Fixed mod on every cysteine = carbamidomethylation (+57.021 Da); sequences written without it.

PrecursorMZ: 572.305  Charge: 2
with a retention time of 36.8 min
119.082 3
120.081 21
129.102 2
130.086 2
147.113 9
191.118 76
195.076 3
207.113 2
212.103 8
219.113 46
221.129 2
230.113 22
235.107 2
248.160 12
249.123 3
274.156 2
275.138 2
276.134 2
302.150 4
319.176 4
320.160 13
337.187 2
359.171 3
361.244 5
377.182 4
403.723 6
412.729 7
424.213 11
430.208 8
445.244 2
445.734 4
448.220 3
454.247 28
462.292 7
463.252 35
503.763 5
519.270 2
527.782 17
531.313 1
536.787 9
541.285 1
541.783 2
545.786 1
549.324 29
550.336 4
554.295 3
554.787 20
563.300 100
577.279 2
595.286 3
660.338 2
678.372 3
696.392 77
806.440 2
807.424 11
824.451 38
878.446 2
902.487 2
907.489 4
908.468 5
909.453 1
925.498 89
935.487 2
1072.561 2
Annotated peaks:
Imm-F: 120.081
y1-H2O: 129.102
y1-NH3: 130.086
y1: 147.113
a2: 191.118
internal-FS-CO: 207.113
internal-TQ-H2O: 212.103
b2: 219.113
internal-FT-CO: 221.129
internal-TQ: 230.113
internal-FS: 235.107
y2: 248.160
internal-FT: 249.123
internal-QF: 276.134
b3-H2O: 302.150
b3: 320.160
internal-FTQ-H2O: 359.171
y3: 361.244
internal-FTQ: 377.182
y7-H2O²⁺: 403.723
y7²⁺: 412.729
b4-H2O: 430.208
b4: 448.220
y8-H2O²⁺: 454.247
y4: 462.292
y8²⁺: 463.252
y9-H2O²⁺: 527.782
y5-H2O: 531.313
y9²⁺: 536.787
y5: 549.324
prec-H2O²⁺: 563.300
b5-H2O: 577.279
b5: 595.286
y6: 696.392
y7-H2O: 806.440
y7-NH3: 807.424
y7: 824.451
b8-H2O: 878.446
y8-H2O: 907.489
y8-NH3: 908.468
y8: 925.498
y9: 1072.561
Potential peptides:
- AFTQFSTLTK, 99%
Molecular formula: C53H82N12O16; Share of listed intensity explained: 90%; Bonds covered: 9 of 9; Observed mass: 1142.595 Da; Residues the ladder does not order: none

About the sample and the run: Fragmentation by HCD. No biological sample was used; the peptides were synthesised.